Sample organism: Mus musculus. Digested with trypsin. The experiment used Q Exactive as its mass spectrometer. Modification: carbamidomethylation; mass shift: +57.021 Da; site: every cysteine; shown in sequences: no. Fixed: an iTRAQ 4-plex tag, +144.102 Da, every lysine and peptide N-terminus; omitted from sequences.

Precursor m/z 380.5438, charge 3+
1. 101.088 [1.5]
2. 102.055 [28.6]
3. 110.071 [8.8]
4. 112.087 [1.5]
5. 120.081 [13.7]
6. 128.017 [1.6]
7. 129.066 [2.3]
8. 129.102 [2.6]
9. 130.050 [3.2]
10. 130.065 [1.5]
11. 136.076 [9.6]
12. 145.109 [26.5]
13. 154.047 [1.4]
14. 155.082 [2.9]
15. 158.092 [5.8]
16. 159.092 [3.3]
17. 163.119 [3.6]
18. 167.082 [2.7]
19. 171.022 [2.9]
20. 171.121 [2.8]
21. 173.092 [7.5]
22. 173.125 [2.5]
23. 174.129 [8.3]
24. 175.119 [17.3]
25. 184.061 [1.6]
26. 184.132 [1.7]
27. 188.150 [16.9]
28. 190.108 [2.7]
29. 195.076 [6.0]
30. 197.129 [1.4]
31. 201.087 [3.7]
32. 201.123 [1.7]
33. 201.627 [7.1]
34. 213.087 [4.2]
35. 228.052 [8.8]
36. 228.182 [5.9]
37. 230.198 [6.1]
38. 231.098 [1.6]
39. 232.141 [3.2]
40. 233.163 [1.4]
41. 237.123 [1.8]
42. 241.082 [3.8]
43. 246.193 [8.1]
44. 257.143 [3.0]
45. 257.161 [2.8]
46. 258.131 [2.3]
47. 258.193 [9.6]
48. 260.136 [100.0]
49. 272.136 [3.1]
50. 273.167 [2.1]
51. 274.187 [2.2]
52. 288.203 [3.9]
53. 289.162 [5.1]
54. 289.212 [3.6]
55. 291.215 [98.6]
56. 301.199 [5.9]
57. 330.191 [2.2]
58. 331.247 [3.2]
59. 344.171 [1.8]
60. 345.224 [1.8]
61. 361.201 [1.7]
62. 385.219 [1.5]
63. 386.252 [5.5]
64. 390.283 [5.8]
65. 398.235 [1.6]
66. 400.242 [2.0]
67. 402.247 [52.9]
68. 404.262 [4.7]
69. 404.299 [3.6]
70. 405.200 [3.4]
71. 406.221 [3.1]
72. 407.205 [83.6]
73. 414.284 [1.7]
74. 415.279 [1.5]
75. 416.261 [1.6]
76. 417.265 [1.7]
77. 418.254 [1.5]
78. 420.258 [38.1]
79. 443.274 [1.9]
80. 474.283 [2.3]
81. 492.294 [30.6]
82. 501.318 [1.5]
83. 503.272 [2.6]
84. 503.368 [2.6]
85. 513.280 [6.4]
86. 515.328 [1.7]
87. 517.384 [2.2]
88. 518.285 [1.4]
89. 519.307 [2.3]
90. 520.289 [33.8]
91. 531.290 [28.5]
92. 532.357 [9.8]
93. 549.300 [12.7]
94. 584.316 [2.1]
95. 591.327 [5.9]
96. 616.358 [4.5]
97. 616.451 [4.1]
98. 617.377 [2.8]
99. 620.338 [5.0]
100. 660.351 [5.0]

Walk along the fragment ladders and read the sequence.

The uncharged mass of the precursor at m/z 380.5438 (3+) is 1138.610 Da.

y series, reading in from the C-terminus, initial value water plus a proton (19.018):
y1 291.215: +272.197 = K(+144.10)
y2 420.258: +129.043 = E
y3 549.300: +129.042 = E
y4 620.338: +71.038 = A
The last y ion falls 519.28 short of MH+, which corresponds to a gap that this step does not resolve

b ladder from the N-terminus, baseline proton = 1.007:
b1 260.136: +259.129 = D with the terminal +144.10
b2 407.205: +147.069 = F
b3 520.289: +113.084 = L/I
b4 591.327: +71.038 = A
Delta mass, final b ion to full peptide (MH+ minus water): 530.28 = a gap that this step does not resolve

This spectrum was matched to DFLAEEK, which has a computed mass of 1138.611 Da. These steps cannot tell L from I.

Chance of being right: 99%
Peak identities: 102.055 imm E | 120.081 imm F | 145.109 tag ion | 173.092 internal AE-CO | 201.087 internal AE | 201.627 y2-H2O 2+ | 232.141 a1 | 260.136 b1 | 274.187 y1-NH3 | 291.215 y1 | 402.247 y2-H2O | 407.205 b2 | 420.258 y2 | 492.294 a3 | 520.289 b3 | 531.290 y3-H2O | 549.300 y3 | 591.327 b4 | 620.338 y4